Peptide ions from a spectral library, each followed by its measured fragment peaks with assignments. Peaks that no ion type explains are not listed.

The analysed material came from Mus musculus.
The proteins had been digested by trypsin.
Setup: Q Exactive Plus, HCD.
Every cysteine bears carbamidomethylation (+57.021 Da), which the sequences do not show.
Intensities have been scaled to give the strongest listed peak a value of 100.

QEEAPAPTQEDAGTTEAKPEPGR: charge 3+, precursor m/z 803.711
169.097,10% "internal AP"
175.118,14% "y1"
201.087,13% "internal EA"
230.112,14% "a2"
240.097,20% "b2-H2O"
241.081,30% "b2-NH3"
258.108,26% "b2"
329.192,43% "y3"
369.139,19% "b3-H2O"
370.123,34% "b3-NH3"
387.150,28% "b3"
440.176,39% "b4-H2O"
441.164,24% "b4-NH3"
456.210,9% "internal PTQE"
458.186,9% "b4"
555.289,87% "y5"
571.233,13% "internal PTQED"
608.261,17% "b6-H2O"
683.383,16% "y6"
754.421,19% "y7"
793.380,8% "y15++"
797.710,15% "p-H2O+++"
843.903,10% "y16++"
883.920,8% "y17-NH3++"
892.426,100% "y17++"
927.946,18% "y18++"
976.471,63% "y19++"
984.512,12% "y9"
1011.990,12% "y20++"
1142.578,21% "y11"
1213.610,21% "y12"
1328.637,17% "y13"
1457.685,14% "y14"
Confidence: firm